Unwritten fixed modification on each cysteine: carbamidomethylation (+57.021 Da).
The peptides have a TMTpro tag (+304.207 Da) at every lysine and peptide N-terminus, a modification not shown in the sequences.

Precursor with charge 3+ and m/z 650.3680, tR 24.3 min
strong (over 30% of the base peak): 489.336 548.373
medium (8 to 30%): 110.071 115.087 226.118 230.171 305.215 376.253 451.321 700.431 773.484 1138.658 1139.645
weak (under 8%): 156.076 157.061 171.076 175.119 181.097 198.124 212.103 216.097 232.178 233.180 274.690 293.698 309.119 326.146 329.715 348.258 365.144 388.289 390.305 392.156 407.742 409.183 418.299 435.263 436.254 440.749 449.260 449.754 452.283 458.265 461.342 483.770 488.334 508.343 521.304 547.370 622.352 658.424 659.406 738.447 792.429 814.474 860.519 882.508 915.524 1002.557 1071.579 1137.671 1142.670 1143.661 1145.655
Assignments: y1 451.32 | y2 548.37 | y2(2+) 274.69 | y4 773.48 | y5 860.52 | b1 376.25 | b2 489.34 | b4 700.43 | b5 814.47 | b6 915.52 | b7 1002.56 | y3-H2O 658.42 | y3-NH3 659.41 | b8-H2O 1071.58 | a1 348.26 | a2 461.34 | int PQ-CO 198.12 | int PN 212.10 | int NT 216.10 | int PQ 226.12 | int PNN 326.15 | cleaved tag 305.22
Call: ALPNNTSSSPQPK
Confidence in the match: very high, 99%
PTMs: only the fixed ones
Chemical formula: C72[13C]14H143N19[15N]4O27
Precursor mass error: -2.7 ppm
Intensity explained: 66%
Precursor neutral mass: 1948.082 Da

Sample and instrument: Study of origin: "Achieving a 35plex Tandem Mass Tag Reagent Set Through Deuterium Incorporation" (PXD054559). Species sampled: Homo sapiens. Conditions of this sample: material: cells. The enzyme used for digestion was trypsin. For these spectra the fragmentation method was HCD.